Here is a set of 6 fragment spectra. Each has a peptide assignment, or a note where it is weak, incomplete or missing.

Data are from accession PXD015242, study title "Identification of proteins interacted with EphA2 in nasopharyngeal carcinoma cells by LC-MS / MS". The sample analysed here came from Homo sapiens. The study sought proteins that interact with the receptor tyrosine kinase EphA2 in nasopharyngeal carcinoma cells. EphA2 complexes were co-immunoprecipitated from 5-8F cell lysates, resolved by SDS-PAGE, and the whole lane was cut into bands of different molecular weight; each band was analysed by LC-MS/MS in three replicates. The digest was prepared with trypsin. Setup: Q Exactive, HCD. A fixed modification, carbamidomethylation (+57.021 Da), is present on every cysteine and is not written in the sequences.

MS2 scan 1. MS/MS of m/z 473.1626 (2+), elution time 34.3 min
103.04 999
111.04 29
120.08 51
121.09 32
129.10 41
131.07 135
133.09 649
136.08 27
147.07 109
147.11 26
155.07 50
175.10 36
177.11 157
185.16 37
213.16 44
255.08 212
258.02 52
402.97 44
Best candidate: not identified

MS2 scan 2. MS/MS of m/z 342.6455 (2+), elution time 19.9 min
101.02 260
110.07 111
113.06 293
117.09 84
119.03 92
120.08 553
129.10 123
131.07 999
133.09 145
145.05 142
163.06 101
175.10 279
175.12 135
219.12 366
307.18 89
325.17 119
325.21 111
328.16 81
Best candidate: unidentified

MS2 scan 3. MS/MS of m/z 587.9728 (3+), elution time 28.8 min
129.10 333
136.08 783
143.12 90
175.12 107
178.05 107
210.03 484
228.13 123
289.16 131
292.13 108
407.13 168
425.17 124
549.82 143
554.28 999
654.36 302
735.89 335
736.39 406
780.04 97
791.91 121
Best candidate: not identified

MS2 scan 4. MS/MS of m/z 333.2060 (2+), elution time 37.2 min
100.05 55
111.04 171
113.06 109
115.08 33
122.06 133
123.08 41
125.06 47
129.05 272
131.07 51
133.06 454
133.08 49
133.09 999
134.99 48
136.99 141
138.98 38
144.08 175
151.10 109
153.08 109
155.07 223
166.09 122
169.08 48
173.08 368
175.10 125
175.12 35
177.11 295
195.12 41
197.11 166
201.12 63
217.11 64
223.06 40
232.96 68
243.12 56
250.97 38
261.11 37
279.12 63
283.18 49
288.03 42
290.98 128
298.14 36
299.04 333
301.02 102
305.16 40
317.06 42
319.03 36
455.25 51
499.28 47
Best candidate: no reliable match

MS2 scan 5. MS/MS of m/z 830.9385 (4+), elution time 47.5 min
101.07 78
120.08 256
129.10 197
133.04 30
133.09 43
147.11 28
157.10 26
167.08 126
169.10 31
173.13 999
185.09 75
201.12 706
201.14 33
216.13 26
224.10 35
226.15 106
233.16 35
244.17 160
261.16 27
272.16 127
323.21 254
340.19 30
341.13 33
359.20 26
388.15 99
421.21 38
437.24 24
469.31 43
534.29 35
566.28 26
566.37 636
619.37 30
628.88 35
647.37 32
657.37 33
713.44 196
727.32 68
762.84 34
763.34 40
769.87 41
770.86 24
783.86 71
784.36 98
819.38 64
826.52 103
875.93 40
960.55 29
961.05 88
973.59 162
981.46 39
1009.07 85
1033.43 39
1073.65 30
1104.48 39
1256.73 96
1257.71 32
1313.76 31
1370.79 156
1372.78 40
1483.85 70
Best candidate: no peptide assigned

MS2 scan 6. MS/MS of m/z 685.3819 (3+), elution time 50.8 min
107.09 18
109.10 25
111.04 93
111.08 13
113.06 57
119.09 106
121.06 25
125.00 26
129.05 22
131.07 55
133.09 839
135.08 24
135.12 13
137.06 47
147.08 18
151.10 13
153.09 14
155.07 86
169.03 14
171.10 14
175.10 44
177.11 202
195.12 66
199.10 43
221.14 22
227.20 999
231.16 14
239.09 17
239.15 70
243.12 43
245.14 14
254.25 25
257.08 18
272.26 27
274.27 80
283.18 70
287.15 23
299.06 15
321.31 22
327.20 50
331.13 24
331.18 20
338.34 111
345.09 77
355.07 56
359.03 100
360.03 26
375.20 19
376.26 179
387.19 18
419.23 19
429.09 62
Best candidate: unidentified